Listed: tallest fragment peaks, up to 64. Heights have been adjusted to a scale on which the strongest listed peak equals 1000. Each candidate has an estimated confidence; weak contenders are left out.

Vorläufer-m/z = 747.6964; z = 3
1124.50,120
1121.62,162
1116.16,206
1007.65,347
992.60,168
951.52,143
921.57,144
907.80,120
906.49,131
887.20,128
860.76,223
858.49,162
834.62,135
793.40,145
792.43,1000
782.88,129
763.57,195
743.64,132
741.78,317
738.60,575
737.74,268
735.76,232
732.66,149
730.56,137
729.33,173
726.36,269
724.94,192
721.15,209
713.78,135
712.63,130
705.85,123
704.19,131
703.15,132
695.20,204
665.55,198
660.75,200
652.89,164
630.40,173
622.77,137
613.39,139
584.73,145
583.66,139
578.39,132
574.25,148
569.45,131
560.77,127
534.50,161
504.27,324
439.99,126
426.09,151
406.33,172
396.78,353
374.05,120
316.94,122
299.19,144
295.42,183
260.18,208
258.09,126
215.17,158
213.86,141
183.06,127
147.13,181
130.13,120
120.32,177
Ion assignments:
y1	147.13
y3	406.33
y7	792.43
y7++	396.78
y8	921.57
y9	992.60
y10	1121.62
b8	1007.65
b8++	504.27
parent-H2O+++	741.78
y7 iso1	793.40
Interpretation: FM(ox)TVRVEQLEAEPSAMMQK [high]
Modifications: oxidation on M2
Formula: C95H157N25O31S3
Theoretical neutral mass: 2240.0639 Da
Precursor error: +1.5 ppm
Cleavages seen: 7 of 18
Protein: Small ribosomal subunit protein bS6 (rpsF, A9W8G4)
Protein positions: 88-106
Taxon: Methylorubrum extorquens
Observed mass: 2240.067 Da
Order not fixed by the main ion series: F1-Q8, P13-M16, M17-Q18

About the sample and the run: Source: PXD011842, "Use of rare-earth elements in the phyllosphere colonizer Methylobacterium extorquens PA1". Species sampled: Methylorubrum extorquens PA1. Sample details: strain: PA1; material: bacterial cells; setting: in planta (Arabidopsis thaliana phyllosphere). Protease: trypsin. For these measurements the instrument was Orbitrap Fusion and fragmentation was done by HCD. Fragments were measured at unit resolution, so match them within 0.5 m/z.